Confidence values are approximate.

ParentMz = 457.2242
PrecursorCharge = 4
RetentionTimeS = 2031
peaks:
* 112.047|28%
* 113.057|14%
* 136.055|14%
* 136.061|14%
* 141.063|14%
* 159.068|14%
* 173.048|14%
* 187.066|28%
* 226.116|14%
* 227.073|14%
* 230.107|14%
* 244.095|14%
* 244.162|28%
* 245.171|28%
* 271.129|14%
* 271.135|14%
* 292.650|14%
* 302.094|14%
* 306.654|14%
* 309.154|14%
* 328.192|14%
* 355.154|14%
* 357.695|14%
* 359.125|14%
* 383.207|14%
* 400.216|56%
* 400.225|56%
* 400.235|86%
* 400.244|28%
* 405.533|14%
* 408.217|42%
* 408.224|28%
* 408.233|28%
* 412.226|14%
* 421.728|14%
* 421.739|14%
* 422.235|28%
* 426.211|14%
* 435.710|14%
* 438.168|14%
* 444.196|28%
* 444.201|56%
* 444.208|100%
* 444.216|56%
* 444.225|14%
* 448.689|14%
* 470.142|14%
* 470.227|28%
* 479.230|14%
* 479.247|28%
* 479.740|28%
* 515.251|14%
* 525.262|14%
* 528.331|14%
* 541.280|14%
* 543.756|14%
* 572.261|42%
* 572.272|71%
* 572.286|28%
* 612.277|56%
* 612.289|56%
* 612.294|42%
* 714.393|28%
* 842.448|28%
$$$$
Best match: DKEAPAAGEDGADAKPQR [0.99]
Modifications: none
Calculated mass: 1824.8602 Da
Error: +4.1 ppm
Backbone bonds with an ion: 10 of 17
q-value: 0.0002
Protein: C2H2-type domain-containing protein (CHLRE_03g152150v5, A8J2L0)
Residues: 39-56
Taxon: Chlamydomonas reinhardtii
Order taken from the database: D1-A4, G11-A12, D13-A14, P16-R18
Assigned peaks: 226.12 = b2-18, 244.10 = internal DGA, 271.14 = b5^2+, 306.65 = b6^2+, 357.70 = y6^2+, 383.21 = y3-17, 400.24 = y3, 405.53 = y12^3+, 421.73 = y8^2+, 444.21 = b4, 470.23 = y9-18^2+, 479.25 = y9^2+, 528.33 = y4, 543.76 = y10^2+, 572.27 = y11^2+, 612.29 = b6, 714.39 = y6, 842.45 = y8

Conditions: The biological source of the sample is Chlamydomonas reinhardtii. Cell lysis, methanol-chloroform precipitation, trypsin digestion, C18 cleanup, Fe-IMAC phosphopeptide enrichment, nanoUPLC C18 separation, TripleTOF 5600, label-free. The proteins were cleaved with trypsin. Instrument: TripleTOF 5600.